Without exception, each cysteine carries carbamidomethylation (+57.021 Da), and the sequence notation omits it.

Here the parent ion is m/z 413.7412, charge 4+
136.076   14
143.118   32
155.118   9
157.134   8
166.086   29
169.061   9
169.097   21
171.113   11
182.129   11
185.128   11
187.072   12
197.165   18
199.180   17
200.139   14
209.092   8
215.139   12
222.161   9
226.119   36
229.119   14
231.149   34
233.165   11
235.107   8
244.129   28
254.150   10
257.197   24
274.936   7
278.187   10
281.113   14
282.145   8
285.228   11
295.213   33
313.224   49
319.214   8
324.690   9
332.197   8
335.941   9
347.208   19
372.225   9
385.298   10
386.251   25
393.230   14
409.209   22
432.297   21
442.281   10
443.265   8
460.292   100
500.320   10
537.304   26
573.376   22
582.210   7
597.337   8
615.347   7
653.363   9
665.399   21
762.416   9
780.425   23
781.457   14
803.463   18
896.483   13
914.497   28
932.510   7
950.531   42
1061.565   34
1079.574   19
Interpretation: KAIFLEGLDKKKDF
Probability correct: 0.99
Alternative assignments: none
Modified residues: none; Elemental formula: C78H126N18O21; Bonds covered: 11 of 13; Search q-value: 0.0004; Neutral mass: 1650.936 Da; Order taken from the database: K1-A2, G7-L8
Ions assigned: 166.086 [y1], 281.113 [y2], 409.209 [y3], 537.304 [y4], 665.399 [y5], 780.425 [y6], 950.531 [y8], 1079.574 [y9], 200.139 [b2], 313.224 [b3], 460.292 [b4], 573.376 [b5], 324.690 [y5-NH3++], 1061.565 [y9-H2O], 182.129 [b2-H2O], 295.213 [b3-H2O], 442.281 [b4-H2O], 443.265 [b4-NH3], 278.187 [b5-H2O++], 285.228 [a3], 432.297 [a4], 143.118 [int. GL-CO], 157.134 [int. AI-CO], 169.061 [int. EG-H2O], 171.113 [int. GL], 185.128 [int. AI], 187.072 [int. EG], 229.119 [int. LD], 244.129 [int. DK], 257.197 [int. KK], 332.197 [int. AIF], 372.225 [int. DKK], 500.320 [int. DKKK]

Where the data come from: Organism of origin: Caenorhabditis elegans. Recorded for this sample: strain: syp-4::ha(ie29); gfp::cosa-1(meIs8); genotype: HA-tagged SYP-4, GFP-tagged COSA-1; material: meiotic nuclei from germline; time: young adult (48 hours after L1); medium: peptone-enriched nematode growth medium with E. coli OP50; treatment: bait: anti-HA antibody (SYP-4::HA); extract: anti-HA immunoprecipitation, in-gel digestion. Proteolytic enzyme: chymotrypsin.